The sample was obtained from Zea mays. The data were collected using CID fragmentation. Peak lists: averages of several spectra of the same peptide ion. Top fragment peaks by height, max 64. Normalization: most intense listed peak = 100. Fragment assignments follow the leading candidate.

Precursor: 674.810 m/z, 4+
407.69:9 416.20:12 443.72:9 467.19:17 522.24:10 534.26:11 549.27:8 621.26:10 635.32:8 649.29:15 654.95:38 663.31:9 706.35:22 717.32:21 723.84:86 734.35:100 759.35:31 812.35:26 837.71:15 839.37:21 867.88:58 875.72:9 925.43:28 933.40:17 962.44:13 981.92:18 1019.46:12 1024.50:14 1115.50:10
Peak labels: b8+ = 734.35; y12++ = 723.84; y15++ = 867.88; y17+++ = 654.95; y13++ = 759.35; y7+ = 925.43; y6+ = 812.35; a8+ = 706.35; y14++ = 839.37; b8-NH3+ = 717.32; y17++ = 981.92; y16++ = 933.40; b5+ = 467.19; y5+ = 649.29; y23+++ = 837.71; y8+ = 1024.50; b10+ = 962.44; b9++ = 416.20; b11+ = 1019.46; y4+ = 534.26; b7+ = 621.26; y20++ = 1115.50; internal PMGHV = 522.24; y24+++ = 875.72; b9-NH3++ = 407.69; internal PMGHVL = 635.32
Assignment: ANSGHPGLPMGC(+57.02)APMGHVLYDEVMR
Confidence in the match: confident, 99%
Runners-up: nothing close
Elemental formula: C114H178N34O34S4; Calculated mass: 2695.2128 Da; Protein match: Transketolase, chloroplastic (Q7SIC9); Species: Zea mays; Order taken from the database: S3-H5, P6-G7, P14-H17, E22-R25